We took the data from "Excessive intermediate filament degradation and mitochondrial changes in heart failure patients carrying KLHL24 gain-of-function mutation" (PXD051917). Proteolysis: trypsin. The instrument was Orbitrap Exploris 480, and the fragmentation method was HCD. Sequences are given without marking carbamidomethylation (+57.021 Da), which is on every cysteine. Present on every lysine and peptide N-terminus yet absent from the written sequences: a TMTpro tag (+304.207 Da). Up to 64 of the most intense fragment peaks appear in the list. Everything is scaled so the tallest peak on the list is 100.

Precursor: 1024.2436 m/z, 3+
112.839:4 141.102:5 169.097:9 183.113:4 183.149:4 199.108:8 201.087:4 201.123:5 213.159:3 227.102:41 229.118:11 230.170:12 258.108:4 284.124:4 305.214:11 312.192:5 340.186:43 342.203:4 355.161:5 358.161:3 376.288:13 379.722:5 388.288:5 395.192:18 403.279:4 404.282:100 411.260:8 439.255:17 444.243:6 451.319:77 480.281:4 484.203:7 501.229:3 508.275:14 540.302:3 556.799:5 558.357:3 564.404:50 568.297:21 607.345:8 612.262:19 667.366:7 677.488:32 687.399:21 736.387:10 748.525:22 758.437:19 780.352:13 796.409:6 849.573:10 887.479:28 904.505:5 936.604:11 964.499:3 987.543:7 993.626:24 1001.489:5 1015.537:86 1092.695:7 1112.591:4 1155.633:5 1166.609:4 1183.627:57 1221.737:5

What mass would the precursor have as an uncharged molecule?
In daltons, 3069.709, from (m/z − 1.00728) × 3.

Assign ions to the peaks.
  451.319 y1 +K
  564.404 y2 +L
  677.488 y3 +L
  748.525 y4 +A
  849.573 y5 +T
  936.604 y6 +S
  993.626 y7 +G
  1092.695 y8 +V
  1221.737 y9 +E
  404.282 b1 +V
  558.357 b3 +PG
  687.399 b4 +E
  758.437 b5 +A
  887.479 b6 +E
  1015.537 b7 +Q
  1112.591 b8 +P
  1183.627 b9 +A
  1166.609 b9-NH3
  376.288 a1
  987.543 a7
  1155.633 a9
  141.102 internal-PA-CO
  169.097 internal-PA
  199.108 internal-PE-CO
  201.087 internal-EA
  201.123 internal-VE-CO
  213.159 internal-LV
  227.102 internal-PE
  229.118 internal-VE
  258.108 internal-EQ
  284.124 internal-PGE
  340.186 internal-PEL
  342.203 internal-ELV
  355.161 internal-EQP
  358.161 internal-EVE
  395.192 internal-PAPE
  439.255 internal-PELV
  484.203 internal-PGEAE
  508.275 internal-PAPEL
  568.297 internal-PELVE
  607.345 internal-PAPELV
  612.262 internal-PGEAEQ
  667.366 internal-PELVEV
  305.214 cleaved tag

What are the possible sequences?
1. VPGEAEQPAPELVEVEVGSTALLK (confident, 99%)